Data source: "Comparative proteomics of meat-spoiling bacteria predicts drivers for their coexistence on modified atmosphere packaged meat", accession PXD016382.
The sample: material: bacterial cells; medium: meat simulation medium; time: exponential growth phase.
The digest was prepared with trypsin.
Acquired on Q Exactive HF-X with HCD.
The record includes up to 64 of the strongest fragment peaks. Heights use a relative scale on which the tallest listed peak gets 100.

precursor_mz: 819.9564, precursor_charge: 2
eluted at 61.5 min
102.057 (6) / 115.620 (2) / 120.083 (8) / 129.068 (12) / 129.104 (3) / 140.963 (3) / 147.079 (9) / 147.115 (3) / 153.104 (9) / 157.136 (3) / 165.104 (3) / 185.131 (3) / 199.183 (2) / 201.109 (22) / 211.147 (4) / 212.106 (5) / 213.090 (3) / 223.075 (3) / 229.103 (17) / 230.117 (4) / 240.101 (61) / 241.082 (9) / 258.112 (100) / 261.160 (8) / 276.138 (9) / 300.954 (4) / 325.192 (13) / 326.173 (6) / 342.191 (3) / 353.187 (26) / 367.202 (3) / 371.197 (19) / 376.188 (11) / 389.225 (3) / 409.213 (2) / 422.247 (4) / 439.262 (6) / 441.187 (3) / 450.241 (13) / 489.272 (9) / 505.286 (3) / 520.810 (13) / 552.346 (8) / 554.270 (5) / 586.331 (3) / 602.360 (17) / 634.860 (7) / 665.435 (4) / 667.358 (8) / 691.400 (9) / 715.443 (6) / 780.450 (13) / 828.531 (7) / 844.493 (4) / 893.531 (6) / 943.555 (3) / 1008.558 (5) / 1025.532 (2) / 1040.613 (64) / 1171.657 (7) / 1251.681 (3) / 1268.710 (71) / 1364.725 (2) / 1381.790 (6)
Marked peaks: 147.12: y1, 261.16: y3, 376.19: y4, 489.27: y5, 602.36: y6, 715.44: y7, 828.53: y8, 943.56: y9, 1040.61: y10, 520.81: y10²⁺, 1171.66: y11, 586.33: y11²⁺, 1268.71: y12, 634.86: y12²⁺, 1381.79: y13, 691.40: y13²⁺, 258.11: b2, 371.20: b3, 129.10: y1-H2O, 1251.68: y12-NH3, 240.10: b2-H2O, 353.19: b3-H2O, 450.24: b4-H2O, 102.06: a1, 230.12: a2, 201.11: internal-PM-CO, 211.15: internal-LP, 213.09: internal-PD, 229.10: internal-PM, 326.17: internal-PDL, 342.19: internal-LPM, 439.26: internal-PDLI, 441.19: internal-PMPD, 552.35: internal-PDLIL, 554.27: internal-PMPDL, 665.44: internal-PDLILI, 667.36: internal-PMPDLI
Best match: EQLPMPDLILIDGGK - high, 99%
Formula: C73H123N17O23S | Calculated monoisotopic mass: 1637.8698 Da | Error: +17.3 ppm | Cleavages seen: 12 of 14 | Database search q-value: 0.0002 | From protein: UvrABC system protein C (uvrC, A0A1D2JQY3) | Residues: 442-456 | Order taken from the database: E1-Q2